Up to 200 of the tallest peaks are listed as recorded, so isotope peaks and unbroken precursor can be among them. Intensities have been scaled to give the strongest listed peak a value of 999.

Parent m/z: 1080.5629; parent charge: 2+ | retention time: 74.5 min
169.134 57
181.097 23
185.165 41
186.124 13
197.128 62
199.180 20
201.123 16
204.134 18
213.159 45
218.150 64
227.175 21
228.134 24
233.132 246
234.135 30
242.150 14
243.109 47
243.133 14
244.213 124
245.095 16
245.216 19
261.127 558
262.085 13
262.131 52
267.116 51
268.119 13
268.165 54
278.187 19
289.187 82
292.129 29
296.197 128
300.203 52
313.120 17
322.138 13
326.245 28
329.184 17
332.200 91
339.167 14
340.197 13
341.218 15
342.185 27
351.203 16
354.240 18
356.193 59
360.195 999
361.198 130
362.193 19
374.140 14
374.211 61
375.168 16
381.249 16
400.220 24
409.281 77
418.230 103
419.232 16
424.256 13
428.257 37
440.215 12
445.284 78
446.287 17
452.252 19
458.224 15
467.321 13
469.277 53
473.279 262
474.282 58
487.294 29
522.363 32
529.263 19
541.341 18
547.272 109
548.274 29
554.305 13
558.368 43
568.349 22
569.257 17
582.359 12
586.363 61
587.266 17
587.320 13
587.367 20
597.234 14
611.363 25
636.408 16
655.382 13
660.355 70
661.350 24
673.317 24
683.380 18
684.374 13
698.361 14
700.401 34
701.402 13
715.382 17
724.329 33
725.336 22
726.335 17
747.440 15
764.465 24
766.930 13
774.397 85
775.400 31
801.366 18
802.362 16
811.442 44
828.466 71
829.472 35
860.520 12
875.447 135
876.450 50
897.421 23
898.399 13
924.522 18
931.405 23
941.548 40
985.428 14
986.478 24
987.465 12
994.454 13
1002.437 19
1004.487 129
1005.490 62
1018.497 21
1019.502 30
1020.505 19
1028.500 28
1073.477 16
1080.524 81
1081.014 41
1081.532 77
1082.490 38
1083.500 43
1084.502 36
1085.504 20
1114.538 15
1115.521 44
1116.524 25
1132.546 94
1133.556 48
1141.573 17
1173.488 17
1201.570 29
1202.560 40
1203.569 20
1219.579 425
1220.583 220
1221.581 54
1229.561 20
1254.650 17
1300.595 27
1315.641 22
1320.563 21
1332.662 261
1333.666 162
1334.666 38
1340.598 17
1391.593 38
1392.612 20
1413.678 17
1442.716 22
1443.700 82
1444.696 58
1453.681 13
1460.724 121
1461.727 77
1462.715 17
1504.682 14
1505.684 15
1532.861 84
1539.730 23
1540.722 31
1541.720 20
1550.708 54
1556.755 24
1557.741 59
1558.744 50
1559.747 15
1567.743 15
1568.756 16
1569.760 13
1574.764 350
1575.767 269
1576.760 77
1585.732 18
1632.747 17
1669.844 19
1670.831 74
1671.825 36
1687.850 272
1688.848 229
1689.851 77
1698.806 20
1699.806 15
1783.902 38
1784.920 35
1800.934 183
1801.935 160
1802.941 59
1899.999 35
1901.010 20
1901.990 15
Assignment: M[Oxidation]LVILNQLSQETNLEEAAK
How sure: 99%
Molecular formula: C92H158N24O33S; Calculated mass: 2159.1144 Da; Precursor error: -1.5 ppm; Intensity explained: 79%; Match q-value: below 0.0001; Measured neutral mass: 2159.111 Da; Order taken from the database: M1-L2, A18-K19
Marked peaks: b(3) at 360.195, b(2) at 261.127, y(11) at 1219.579, y(14) at 1574.764, y(15) at 1687.850, y(14) iso1 at 1575.767, b(4) at 473.279, y(12) at 1332.662, a(2) at 233.132, y(15) iso1 at 1688.848, y(11) iso1 at 1220.583, y(16) at 1800.934, y(12) iso1 at 1333.666, y(16) iso1 at 1801.935, y(8) at 875.447, b(3) iso1 at 361.198, y(9) at 1004.487, b(3)-CH4SO at 296.197, y(13) at 1460.724, y(5) at 547.272, y(4) at 418.230, y(10) at 1132.546, a(3) at 332.200, y(7) at 774.397, y(3) at 289.187, y(13)-NH3 at 1443.700, a(4) at 445.284, y(14) iso2 at 1576.760, b(4)-CH4SO at 409.281, y(13) iso1 at 1461.727, y(15) iso2 at 1689.851, y(15)-NH3 at 1670.831, b(7) at 828.466, y(6) at 660.355, y(2) at 218.150, b(2)-CH4SO at 197.128, y(9) iso1 at 1005.490, b(5) at 586.363, internal LNQ at 356.193, y(16) iso2 at 1802.941, y(14)-NH3 at 1557.741, b(4) iso1 at 474.282, y(13)-NH3 iso1 at 1444.696, y(11) iso2 at 1221.581, internal ILNQ at 469.277, b(2) iso1 at 262.131, y(14)-NH3 iso1 at 1558.744, y(8) iso1 at 876.450, y(10) iso1 at 1133.556, internal NQ at 243.109, internal LV at 213.159, y(10)-NH3 at 1115.521, b(7)-NH3 at 811.442, a(5) at 558.368, internal LV-CO at 185.165, b(8) at 941.548, y(11)-NH3 at 1202.560, y(12) iso2 at 1334.666, y(16)-NH3 at 1783.902, y(15)-NH3 iso1 at 1671.825, y(16)-NH3 iso1 at 1784.920, y(17) at 1899.999, b(7) iso1 at 829.472, b(6) at 700.401, b(5)-CH4SO at 522.363, y(7) iso1 at 775.400, a(2) iso1 at 234.135, y(11)-H2O at 1201.570, y(5) iso1 at 548.274, internal LVI at 326.245, b(3)-H2O at 342.185, y(10)-NH3 iso1 at 1116.524, y(4)-H2O at 400.220, y(9)-H2O at 986.478, internal LN at 228.134, b(7)-CH4SO at 764.465, y(14)-H2O at 1556.755, y(12)-NH3 at 1315.641, y(13)-H2O at 1442.716, b(5)-H2O at 568.349, internal IL at 227.175, y(11)-NH3 iso1 at 1203.569, b(5) iso1 at 587.367, y(17) iso1 at 1901.010, internal IL-CO at 199.180, y(5)-H2O at 529.263, y(15)-H2O at 1669.844, b(6)-NH3 at 683.380, b(8)-NH3 at 924.522, internal QLS at 329.184, a(4) iso1 at 446.287, y(4) iso1 at 419.232, b(6)-CH4SO at 636.408, y(2)-NH3 at 201.123, internal ILN at 341.218, internal LSQE at 458.224, y(10)-H2O at 1114.538, y(14)-NH3 iso2 at 1559.747, internal QL at 242.150, internal LE at 243.133, b(6) iso1 at 701.402, y(9)-NH3 at 987.465

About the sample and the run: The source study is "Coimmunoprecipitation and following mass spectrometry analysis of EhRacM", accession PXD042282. The material is from Entamoeba histolytica HM-1:IMSS. Recorded for this sample: strain: HM-1:IMSS; material: trophozoites; genotype: empty vector (pEhEx-HA mock); treatment: DSP crosslinking; medium: BIS medium; extract: anti-HA co-immunoprecipitation eluate. The protease here was trypsin. Spectra were acquired on Orbitrap Fusion Lumos.